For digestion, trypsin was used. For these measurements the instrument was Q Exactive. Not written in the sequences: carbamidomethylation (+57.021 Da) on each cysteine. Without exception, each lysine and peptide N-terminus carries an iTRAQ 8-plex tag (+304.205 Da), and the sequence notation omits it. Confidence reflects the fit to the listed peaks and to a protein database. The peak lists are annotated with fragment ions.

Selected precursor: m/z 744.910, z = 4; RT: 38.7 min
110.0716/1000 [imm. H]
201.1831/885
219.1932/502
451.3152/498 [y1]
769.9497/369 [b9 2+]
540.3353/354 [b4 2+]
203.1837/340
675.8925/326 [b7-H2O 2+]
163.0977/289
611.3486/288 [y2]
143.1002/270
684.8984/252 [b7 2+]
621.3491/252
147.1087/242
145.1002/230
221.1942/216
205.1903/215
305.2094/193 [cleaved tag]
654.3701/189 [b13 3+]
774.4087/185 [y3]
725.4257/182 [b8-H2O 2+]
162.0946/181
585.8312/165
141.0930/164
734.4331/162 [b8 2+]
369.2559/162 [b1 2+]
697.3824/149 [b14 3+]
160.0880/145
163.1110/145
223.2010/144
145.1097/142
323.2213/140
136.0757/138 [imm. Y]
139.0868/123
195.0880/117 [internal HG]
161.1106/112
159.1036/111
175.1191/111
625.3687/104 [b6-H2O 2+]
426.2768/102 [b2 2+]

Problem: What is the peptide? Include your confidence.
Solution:
1. KNLDSTTVAVHGEEIYCK 99%

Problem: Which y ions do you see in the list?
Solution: y1, y2 and y3.

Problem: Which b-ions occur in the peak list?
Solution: b1, b2, b4, b7, b8, b9, b13 and b14.